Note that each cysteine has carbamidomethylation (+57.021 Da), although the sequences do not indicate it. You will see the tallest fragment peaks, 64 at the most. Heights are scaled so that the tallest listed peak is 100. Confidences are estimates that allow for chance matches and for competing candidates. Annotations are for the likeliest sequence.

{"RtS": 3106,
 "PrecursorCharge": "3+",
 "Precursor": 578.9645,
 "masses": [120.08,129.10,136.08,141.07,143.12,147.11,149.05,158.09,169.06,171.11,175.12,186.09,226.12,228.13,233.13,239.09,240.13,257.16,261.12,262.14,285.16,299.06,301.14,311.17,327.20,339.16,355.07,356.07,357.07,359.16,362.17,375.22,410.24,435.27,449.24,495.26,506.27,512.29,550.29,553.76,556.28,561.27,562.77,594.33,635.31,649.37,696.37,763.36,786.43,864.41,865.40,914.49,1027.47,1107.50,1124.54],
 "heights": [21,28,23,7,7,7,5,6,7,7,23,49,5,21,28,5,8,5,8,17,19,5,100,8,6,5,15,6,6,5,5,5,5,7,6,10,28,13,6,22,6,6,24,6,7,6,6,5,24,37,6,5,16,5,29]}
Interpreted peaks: y1-H2O at 129.10, imm Y at 136.08, VA-CO internal at 143.12, y1 at 147.11, a2 at 158.09, b2-NH3 at 169.06, VA internal at 171.11, b2 at 186.09, AVG internal at 228.13, PY-CO internal at 233.13, a3 at 257.16, PY internal at 261.12, y2 at 262.14, b3 at 285.16, VAVG internal at 327.20, b4-NH3 at 339.16, TQE internal at 359.16, PYT internal at 362.17, y3 at 375.22, b6-NH3 at 495.26, y4 at 506.27, b6 at 512.29, y9-H2O²⁺ at 553.76, y9²⁺ at 562.77, b7-NH3 at 594.33, y5 at 635.31, y6 at 763.36, y7 at 864.41, y8 at 1027.47, y9-NH3 at 1107.50, y9 at 1124.54
Sequence: ANVAVGVPYTQEMIDK
Estimated probability: 99%
Modifications: none
Chemical formula: C76H123N19O25S
Monoisotopic mass: 1733.8658 Da
Precursor error: +3.4 ppm
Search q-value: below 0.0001
Order taken from the database: A1-N2, A4-G6

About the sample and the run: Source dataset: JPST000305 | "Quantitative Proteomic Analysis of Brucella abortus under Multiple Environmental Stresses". Sample from Brucella abortus. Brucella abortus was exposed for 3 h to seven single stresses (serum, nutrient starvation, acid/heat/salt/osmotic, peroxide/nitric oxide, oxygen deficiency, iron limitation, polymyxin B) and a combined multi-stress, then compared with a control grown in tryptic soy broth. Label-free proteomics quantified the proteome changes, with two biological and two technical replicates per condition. Conditions of this sample: strain: 104-M; material: cells. Peptides were generated by digestion with trypsin. Instrument of acquisition: Q Exactive.